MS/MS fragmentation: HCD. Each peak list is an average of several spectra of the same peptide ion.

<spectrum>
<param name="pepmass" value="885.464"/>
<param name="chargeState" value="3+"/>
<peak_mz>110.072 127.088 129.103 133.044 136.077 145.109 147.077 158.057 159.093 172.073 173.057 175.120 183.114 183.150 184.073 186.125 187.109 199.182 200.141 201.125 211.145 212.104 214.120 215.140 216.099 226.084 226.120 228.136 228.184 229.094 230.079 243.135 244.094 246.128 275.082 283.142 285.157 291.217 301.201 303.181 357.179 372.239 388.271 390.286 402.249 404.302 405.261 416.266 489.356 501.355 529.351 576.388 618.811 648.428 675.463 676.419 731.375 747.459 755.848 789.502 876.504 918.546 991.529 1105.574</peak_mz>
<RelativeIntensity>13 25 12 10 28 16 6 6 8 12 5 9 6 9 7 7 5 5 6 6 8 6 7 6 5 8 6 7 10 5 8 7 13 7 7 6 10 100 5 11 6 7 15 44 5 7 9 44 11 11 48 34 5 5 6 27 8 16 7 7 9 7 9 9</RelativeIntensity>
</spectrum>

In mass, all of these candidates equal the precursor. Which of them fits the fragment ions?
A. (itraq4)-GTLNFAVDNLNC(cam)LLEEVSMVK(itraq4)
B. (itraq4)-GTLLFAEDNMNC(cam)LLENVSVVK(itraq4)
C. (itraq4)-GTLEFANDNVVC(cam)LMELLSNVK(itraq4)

Answer: B, (itraq4)-GTLLFAEDNMNC(cam)LLENVSVVK(itraq4). Number of matched b and y ions: 4 for A, 15 for B and 4 for C.

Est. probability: 99%
Matched peaks:
291.217	y(1)
529.351	b(4)
390.286	y(2)
416.266	b(3)
576.388	y(4)
676.419	b(5)
145.109	tag ion
747.459	b(6)
388.271	a(3)
244.094	internal EN
489.356	y(3)
303.181	b(2)
501.355	a(4)
133.044	immonium C(cam)
1105.574	b(9)
876.504	b(7)
991.529	b(8)
230.079	internal DN
226.084	internal EN-H2O
275.082	internal NC(cam)
789.502	y(6)
243.135	internal LE
918.546	y(7)
214.120	internal NV
186.125	internal NV-CO
357.179	internal LEN
215.140	internal TL
675.463	y(5)
187.109	internal VS
216.099	internal EN-CO
648.428	a(5)